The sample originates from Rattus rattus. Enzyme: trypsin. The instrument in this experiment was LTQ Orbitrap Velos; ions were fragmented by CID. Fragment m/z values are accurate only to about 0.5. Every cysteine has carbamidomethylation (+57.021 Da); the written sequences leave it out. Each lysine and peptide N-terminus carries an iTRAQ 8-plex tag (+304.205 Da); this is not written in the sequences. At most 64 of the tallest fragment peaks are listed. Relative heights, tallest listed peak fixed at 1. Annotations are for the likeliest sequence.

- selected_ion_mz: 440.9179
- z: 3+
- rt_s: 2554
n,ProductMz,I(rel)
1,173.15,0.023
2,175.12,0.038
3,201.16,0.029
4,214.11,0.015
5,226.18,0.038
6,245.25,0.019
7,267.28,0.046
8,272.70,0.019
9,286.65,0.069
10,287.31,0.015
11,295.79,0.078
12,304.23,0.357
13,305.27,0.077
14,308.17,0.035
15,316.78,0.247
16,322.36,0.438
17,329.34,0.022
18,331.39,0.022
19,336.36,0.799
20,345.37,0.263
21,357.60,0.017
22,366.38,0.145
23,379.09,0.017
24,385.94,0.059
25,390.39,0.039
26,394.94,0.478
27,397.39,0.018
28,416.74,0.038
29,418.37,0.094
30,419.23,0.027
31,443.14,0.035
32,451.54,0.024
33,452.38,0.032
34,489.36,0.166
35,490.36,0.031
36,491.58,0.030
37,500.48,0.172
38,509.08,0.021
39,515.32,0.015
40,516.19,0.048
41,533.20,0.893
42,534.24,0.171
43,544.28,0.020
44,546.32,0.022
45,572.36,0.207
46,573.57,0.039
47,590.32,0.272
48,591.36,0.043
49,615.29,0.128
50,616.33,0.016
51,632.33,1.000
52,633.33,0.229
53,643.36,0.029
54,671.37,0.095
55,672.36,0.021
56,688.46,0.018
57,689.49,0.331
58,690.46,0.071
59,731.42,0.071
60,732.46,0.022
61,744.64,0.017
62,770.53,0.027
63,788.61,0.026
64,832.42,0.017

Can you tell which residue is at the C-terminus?
That is arginine (R).

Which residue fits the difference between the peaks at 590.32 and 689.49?
The spacing comes out at 99.17. That corresponds to valine (V), residue mass 99.07.

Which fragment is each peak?
175.12 -> y1 | 304.23 -> y2 | 533.20 -> y4 | 267.28 -> y4^2 | 632.33 -> y5 | 316.78 -> y5^2 | 731.42 -> y6 | 366.38 -> y6^2 | 832.42 -> y7 | 416.74 -> y7^2 | 418.37 -> b1 | 489.36 -> b2 | 590.32 -> b3 | 689.49 -> b4 | 345.37 -> b4^2 | 788.61 -> b5 | 394.94 -> b5^2 | 516.19 -> y4-NH3 | 615.29 -> y5-NH3 | 572.36 -> b3-H2O | 336.36 -> b4-H2O^2 | 770.53 -> b5-H2O | 500.48 -> b7-H2O^2 | 390.39 -> a1 | 490.36 -> b2 M+1 | 534.24 -> y4 M+1 | 591.36 -> b3 M+1 | 616.33 -> y5-NH3 M+1 | 633.33 -> y5 M+1 | 690.46 -> b4 M+1 | 732.46 -> y6 M+1

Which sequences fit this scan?
LATVVNDER (0.99)

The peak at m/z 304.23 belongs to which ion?
m/z 304.23 is y2: the last 2 residues (ER), charge 1+.